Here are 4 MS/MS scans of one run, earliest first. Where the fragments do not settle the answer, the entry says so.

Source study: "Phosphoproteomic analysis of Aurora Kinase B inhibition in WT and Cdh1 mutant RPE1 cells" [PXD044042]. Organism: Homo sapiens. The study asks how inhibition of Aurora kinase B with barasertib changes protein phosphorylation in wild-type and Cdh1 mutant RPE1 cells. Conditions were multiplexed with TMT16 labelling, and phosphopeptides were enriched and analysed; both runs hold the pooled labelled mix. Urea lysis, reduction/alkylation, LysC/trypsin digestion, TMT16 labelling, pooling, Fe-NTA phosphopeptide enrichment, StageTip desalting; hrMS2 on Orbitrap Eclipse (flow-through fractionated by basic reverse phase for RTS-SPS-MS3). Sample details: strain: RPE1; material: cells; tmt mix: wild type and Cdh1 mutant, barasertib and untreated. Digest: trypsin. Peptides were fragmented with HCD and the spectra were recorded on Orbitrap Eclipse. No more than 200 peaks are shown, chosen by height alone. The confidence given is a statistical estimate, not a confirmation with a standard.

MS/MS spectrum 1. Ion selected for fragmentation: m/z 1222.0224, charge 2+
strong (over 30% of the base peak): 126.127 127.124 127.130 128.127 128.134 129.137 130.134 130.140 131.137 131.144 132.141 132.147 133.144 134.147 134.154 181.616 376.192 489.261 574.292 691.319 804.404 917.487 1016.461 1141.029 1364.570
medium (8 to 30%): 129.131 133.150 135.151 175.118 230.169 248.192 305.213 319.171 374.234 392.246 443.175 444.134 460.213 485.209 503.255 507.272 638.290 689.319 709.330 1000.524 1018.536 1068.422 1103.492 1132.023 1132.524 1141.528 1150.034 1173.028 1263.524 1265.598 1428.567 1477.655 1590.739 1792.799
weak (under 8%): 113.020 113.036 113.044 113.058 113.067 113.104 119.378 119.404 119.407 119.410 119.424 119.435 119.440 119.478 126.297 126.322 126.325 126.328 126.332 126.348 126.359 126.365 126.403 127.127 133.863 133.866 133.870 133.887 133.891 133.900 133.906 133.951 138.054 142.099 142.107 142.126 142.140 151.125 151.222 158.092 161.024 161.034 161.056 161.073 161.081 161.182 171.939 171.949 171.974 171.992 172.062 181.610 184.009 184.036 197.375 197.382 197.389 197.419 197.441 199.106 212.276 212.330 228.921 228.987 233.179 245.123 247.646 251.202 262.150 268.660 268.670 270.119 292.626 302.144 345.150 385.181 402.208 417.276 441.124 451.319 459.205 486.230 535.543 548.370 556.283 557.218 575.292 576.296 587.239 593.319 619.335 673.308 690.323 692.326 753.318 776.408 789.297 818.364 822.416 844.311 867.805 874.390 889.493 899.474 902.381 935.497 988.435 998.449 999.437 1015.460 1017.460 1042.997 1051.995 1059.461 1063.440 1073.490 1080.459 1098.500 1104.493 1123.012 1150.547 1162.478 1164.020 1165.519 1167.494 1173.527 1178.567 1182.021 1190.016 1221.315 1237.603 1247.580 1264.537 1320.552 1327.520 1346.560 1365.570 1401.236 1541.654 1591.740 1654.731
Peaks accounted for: 574.292 [y6-64] | 691.319 [b4-98] | 132.147 [tag reporter] | 128.127 [tag reporter] | 127.130 [tag reporter] | 128.134 [tag reporter] | 127.124 [tag reporter] | 126.127 [tag reporter] | 131.144 [tag reporter] | 134.147 [tag reporter] | 489.261 [b2-98] | 129.137 [tag reporter] | 130.134 [tag reporter] | 131.137 [tag reporter] | 804.404 [b5-98] | 134.154 [tag reporter] | 132.141 [tag reporter] | 1016.461 [y10-64] | 130.140 [tag reporter] | 1364.570 [y13-64] | 133.144 [tag reporter] | 917.487 [b6-98] | 129.131 [tag reporter] | 1173.028 [precursor-98^2] | 135.151 [tag reporter] | 1590.739 [y15-64] | 133.150 [tag reporter] | 175.118 [y1] | 689.319 [y7-64] | 638.290 [y6] | 1263.524 [y12-64] | 1792.799 [y17-64] | 1103.492 [y11-64] | 305.213 [cleaved tag] | 319.171 [y3] | 1018.536 [b7-98] | 1477.655 [y14-64] | 1265.598 [b9-98] | 503.255 [y5-64] | 1428.567 [y13] | 443.175 [PTED internal] | 1080.459 [y10] | 1178.567 [b8-98] | 789.297 [b4] | 902.381 [b5] | 245.123 [y2-17] | 402.208 [y4-64] | 262.150 [y2] | 1173.527 [precursor-98^2+i] | 1327.520 [y12] | 302.144 [y3-17] | 818.364 [y8-64] | 158.092 [y1-17] | 1098.500 [b7-18] | 1365.570 [y13-64+i] | 587.239 [b2] | 1017.460 [y10-64+i] | 1104.493 [y11-64+i] | 1015.460 [b6] | 1654.731 [y15] | 753.318 [y7] | 1167.494 [y11] | 576.296 [b3-98] | 692.326 [b4-98+i] | 127.127 [tag reporter] | 1591.740 [y15-64+i] | 1541.654 [y14] | 1264.537 [y12-64+i] | 874.390 [a5] | 1190.016 [precursor-64^2] | 690.323 [y7-64+i] | 575.292 [y6-64+i] | 1063.440 [y10-17]
ID: [TMTpro]-S[Phospho]DSDLLTC[Carbamidomethyl]SPTEDATM[Oxidation]GSR (toss-up); or [TMTpro]-SDS[Phospho]DLLTC[Carbamidomethyl]SPTEDATM[Oxidation]GSR (toss-up)
The site of the modification is ambiguous.

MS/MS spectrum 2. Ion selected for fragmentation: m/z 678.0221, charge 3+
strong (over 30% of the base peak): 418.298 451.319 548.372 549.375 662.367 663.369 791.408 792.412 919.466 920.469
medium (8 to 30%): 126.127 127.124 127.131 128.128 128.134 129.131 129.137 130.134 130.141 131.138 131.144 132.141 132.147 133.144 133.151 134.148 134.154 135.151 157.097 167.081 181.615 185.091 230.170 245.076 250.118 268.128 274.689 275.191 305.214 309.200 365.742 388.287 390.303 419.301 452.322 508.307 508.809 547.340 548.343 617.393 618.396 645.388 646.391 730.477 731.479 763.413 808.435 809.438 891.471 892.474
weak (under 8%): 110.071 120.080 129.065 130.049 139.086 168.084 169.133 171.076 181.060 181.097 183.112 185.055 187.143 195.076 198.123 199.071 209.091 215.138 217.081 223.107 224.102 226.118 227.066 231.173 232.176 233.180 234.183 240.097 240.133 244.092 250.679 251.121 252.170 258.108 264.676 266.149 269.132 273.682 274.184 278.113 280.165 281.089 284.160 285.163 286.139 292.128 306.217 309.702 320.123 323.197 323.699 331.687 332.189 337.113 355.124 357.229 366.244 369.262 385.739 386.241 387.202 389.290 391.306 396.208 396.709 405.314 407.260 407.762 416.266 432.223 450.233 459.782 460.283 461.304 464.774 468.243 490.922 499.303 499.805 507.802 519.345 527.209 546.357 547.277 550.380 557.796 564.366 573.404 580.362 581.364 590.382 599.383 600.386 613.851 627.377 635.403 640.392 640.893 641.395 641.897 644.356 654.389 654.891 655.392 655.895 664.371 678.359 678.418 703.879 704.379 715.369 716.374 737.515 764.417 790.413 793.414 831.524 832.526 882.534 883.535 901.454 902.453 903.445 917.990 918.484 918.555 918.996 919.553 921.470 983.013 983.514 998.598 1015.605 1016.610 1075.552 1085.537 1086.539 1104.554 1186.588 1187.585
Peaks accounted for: 548.372 [y2] | 662.367 [b3] | 919.466 [b5] | 451.319 [y1] | 920.469 [b5+i] | 791.408 [b4] | 549.375 [y2+i] | 663.369 [b3+i] | 418.298 [b1] | 792.412 [b4+i] | 547.340 [b2] | 131.144 [tag reporter] | 274.689 [y2^2] | 134.148 [tag reporter] | 135.151 [tag reporter] | 130.134 [tag reporter] | 617.393 [y3-98] | 132.147 [tag reporter] | 129.137 [tag reporter] | 132.141 [tag reporter] | 133.144 [tag reporter] | 130.141 [tag reporter] | 133.151 [tag reporter] | 128.134 [tag reporter] | 134.154 [tag reporter] | 129.131 [tag reporter] | 131.138 [tag reporter] | 268.128 [PST-18 internal] | 305.214 [cleaved tag] | 167.081 [PS-18 internal] | 127.131 [tag reporter] | 128.128 [tag reporter] | 126.127 [tag reporter] | 127.124 [tag reporter] | 891.471 [a5] | 452.322 [y1+i] | 730.477 [y4-98] | 508.307 [y7-98^2] | 365.742 [y4-98^2] | 892.474 [a5+i] | 309.200 [y3-98^2] | 508.809 [y7-98^2+i] | 245.076 [ED internal] | 618.396 [y3-98+i] | 763.413 [a4] | 275.191 [y2^2+i] | 731.479 [y4-98+i] | 157.097 [PS-28 internal] | 548.343 [b2+i] | 185.091 [PS internal] | 419.301 [b1+i] | 390.303 [a1] | 1015.605 [y7-98] | 1016.610 [y7-98+i] | 918.555 [y6-98] | 764.417 [a4+i] | 366.244 [y4-98^2+i] | 921.470 [b5+2i] | 240.097 [EQ-18 internal] | 309.702 [y3-98^2+i] | 286.139 [PST internal] | 187.143 [TL-28 internal] | 550.380 [y2+2i] | 919.553 [y6-98+i] | 831.524 [y5-98] | 832.526 [y5-98+i] | 459.782 [y6-98^2] | 793.414 [b4+2i] | 460.283 [y6-98^2+i] | 217.081 [ED-28 internal] | 269.132 [PST-18 internal+i] | 1186.588 [b8-18] | 226.118 [QP internal] | 215.138 [TL internal] | 168.084 [PS-18 internal+i] | 664.371 [b3+2i] | 519.345 [a2] | 715.369 [y3] | 227.066 [ED-18 internal] | 1187.585 [b8-18+i] | 644.356 [b3-18] | 1086.539 [b7-18+i] | 306.217 [cleaved tag+i] | 258.108 [EQ internal] | 416.266 [y5-98^2] | 901.454 [b5-18] | 1085.537 [b7-18] | 391.306 [a1+i] | 198.123 [QP-28 internal] | 281.089 [LS[Phospho] internal] | 716.374 [y3+i]
ID: [TMTpro]-LEDEQPSTLS[Phospho]PK[TMTpro] (near certain)

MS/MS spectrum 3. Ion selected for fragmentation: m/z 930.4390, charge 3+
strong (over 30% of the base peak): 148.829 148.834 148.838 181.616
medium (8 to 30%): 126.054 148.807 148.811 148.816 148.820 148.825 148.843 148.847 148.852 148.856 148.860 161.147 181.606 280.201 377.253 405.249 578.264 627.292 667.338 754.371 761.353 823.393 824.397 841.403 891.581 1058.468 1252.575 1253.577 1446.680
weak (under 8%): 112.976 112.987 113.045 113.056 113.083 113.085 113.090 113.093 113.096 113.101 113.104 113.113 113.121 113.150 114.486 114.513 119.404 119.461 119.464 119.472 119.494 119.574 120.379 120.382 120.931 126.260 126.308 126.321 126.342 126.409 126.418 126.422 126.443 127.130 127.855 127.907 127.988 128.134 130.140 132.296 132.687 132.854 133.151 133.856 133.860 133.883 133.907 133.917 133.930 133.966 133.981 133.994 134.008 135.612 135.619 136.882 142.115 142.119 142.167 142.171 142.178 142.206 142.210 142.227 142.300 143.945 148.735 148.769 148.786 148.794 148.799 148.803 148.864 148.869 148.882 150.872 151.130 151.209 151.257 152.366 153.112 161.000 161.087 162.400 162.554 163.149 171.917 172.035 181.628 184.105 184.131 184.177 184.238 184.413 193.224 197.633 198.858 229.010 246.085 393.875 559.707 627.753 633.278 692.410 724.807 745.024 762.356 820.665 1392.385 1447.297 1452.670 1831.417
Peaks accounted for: 823.393 [b6-18] | 754.371 [b5] | 761.353 [y6] | 841.403 [b6] | 1252.575 [y11-98] | 1253.577 [y11-98+i] | 667.338 [b4] | 578.264 [y10-98^2] | 824.397 [b6-18+i] | 1058.468 [y9-98] | 1446.680 [y13-98] | 762.356 [y6+i] | 127.130 [tag reporter] | 128.134 [tag reporter] | 130.140 [tag reporter] | 133.151 [tag reporter]
ID: [TMTpro]-GSSMSSPPPLPPPPPMS[Phospho]PSWSER (very likely)

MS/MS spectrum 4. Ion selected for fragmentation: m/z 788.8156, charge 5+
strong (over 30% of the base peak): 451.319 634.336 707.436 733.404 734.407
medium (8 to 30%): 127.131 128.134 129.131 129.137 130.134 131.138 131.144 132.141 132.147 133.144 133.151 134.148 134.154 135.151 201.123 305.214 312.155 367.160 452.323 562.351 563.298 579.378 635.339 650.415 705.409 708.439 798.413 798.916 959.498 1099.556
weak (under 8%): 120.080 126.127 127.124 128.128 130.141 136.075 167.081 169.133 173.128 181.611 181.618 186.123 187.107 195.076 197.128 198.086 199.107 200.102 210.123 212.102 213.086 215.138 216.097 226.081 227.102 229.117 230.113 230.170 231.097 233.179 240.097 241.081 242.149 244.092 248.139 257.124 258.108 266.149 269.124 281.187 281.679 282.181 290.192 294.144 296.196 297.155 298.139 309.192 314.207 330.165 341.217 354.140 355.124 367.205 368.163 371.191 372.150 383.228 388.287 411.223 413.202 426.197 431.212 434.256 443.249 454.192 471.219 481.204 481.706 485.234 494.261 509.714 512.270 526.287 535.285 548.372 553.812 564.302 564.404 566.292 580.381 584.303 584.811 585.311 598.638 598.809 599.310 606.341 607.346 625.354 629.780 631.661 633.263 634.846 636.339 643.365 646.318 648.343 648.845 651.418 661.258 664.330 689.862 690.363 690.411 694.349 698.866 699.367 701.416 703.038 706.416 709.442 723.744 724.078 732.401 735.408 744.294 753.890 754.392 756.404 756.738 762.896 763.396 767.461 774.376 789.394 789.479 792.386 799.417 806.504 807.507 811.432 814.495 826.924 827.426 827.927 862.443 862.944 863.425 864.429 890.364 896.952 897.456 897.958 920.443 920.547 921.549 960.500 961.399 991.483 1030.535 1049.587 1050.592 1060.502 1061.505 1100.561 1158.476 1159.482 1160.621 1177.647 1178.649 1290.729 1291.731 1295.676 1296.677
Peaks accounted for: 733.404 [b4] | 634.336 [b3] | 707.436 [y4] | 451.319 [y1] | 734.407 [b4+i] | 579.378 [y2] | 708.439 [y4+i] | 635.339 [b3+i] | 563.298 [b2] | 705.409 [a4] | 650.415 [y3] | 132.141 [tag reporter] | 128.134 [tag reporter] | 133.151 [tag reporter] | 131.144 [tag reporter] | 134.154 [tag reporter] | 562.351 [y2-17] | 959.498 [b6] | 129.131 [tag reporter] | 135.151 [tag reporter] | 133.144 [tag reporter] | 129.137 [tag reporter] | 201.123 [VT internal] | 452.323 [y1+i] | 127.131 [tag reporter] | 1099.556 [b8-98] | 130.134 [tag reporter] | 312.155 [TVE-18 internal] | 134.148 [tag reporter] | 131.138 [tag reporter] | 305.214 [cleaved tag] | 132.147 [tag reporter] | 227.102 [PE internal] | 128.128 [tag reporter] | 434.256 [b1] | 127.124 [tag reporter] | 806.504 [y5] | 920.547 [y6] | 330.165 [TVE internal] | 130.141 [tag reporter] | 1177.647 [y8] | 126.127 [tag reporter] | 735.408 [b4+2i] | 173.128 [VT-28 internal] | 213.086 [ET-18 internal] | 281.679 [y2-17^2] | 242.149 [IQ internal] | 197.128 [VP internal] | 1049.587 [y7] | 258.108 [QE internal] | 580.381 [y2+i] | 960.500 [b6+i] | 606.341 [a3] | 372.150 [QEN internal] | 1100.561 [b8-98+i] | 296.196 [VIT-18 internal] | 230.113 [TQ internal] | 229.117 [VE internal] | 1050.592 [y7+i] | 298.139 [PEA internal] | 661.258 [PEAS[Phospho]PV internal] | 290.192 [y2^2] | 807.507 [y5+i] | 244.092 [EN internal] | 1178.649 [y8+i] | 371.191 [IQE internal] | 1030.535 [b7] | 1295.676 [b10-98] | 1290.729 [y9] | 215.138 [IT internal] | 651.418 [y3+i] | 1296.677 [b10-98+i] | 354.140 [QEN-18 internal] | 198.086 [GAS-18 internal] | 706.416 [a4+i] | 709.442 [y4+2i] | 199.107 [PE-28 internal] | 200.102 [QA internal] | 443.249 [ITVE internal] | 1291.731 [y9+i] | 564.302 [b2+i] | 471.219 [QENV internal] | 607.346 [a3+i] | 636.339 [b3+2i] | 169.133 [VP-28 internal] | 257.124 [QAG internal] | 485.234 [IQEN internal] | 314.207 [VIT internal] | 690.411 [y4-17] | 216.097 [GAS internal] | 1160.621 [y8-17] | 226.081 [EN-18 internal] | 212.102 [TQ-18 internal] | 341.217 [VIQ internal] | 231.097 [ET internal] | 282.181 [y2-17^2+i] | 240.097 [QE-18 internal] | 921.549 [y6+i] | 187.107 [SV internal] | 431.212 [TVET internal]
ID: [TMTpro]-EEAVPEAS[Phospho]PVTQAGASVITVETVIQENVGAQK[TMTpro] (near certain)